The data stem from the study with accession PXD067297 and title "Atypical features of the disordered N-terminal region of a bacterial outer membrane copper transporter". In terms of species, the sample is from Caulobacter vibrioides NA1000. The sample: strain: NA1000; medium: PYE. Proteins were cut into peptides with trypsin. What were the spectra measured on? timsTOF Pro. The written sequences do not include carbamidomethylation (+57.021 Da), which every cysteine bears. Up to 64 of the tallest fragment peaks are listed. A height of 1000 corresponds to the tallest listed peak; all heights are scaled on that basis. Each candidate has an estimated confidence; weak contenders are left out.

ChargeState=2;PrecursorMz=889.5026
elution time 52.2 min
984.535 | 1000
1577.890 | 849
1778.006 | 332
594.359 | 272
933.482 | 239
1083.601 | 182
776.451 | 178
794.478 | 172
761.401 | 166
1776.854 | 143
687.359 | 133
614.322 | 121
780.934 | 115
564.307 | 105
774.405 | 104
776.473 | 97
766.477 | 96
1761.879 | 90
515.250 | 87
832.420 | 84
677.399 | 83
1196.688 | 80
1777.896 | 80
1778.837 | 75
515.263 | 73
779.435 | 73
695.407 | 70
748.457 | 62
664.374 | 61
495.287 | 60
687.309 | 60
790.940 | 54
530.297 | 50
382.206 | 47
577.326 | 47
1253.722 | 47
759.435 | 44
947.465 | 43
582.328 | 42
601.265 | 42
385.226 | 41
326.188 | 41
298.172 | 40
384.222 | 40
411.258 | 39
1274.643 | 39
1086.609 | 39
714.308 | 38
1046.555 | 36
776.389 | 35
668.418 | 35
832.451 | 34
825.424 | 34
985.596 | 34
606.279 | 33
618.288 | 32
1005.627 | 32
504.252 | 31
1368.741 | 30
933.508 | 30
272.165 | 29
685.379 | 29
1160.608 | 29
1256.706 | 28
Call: SLPINGLVPISGTPLGDK
Confidence: almost certain
Other possibilities: none in contention
Precursor error: -4.4 ppm
Explained intensity: 60%
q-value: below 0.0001
From protein: Biotin synthase (bioB, B8H640)
Location: 223-240
Protein's organism: Caulobacter vibrioides
Specificity: one end was not made by the enzyme
Order taken from the database: S1-L2, P9-I10, G12-K18
Fragment assignments: 687.359 -> y7 | 774.405 -> y8 +S | 984.535 -> y10 +PI | 1083.601 -> y11 +V | 1196.688 -> y12 +L | 1253.722 -> y13 +G | 1577.890 -> y16 +PIN | 298.172 -> b3 +SLP | 411.258 -> b4 +I | 582.328 -> b6 +NG | 695.407 -> b7 +L | 794.478 -> b8 +V | 780.934 -> y16-NH3++ | 564.307 -> b6-H2O | 677.399 -> b7-H2O | 776.473 -> b8-H2O | 766.477 -> a8 | 1778.006 -> precursor | 382.206 -> internal PING | 384.222 -> internal NGLV | 594.359 -> internal PINGLV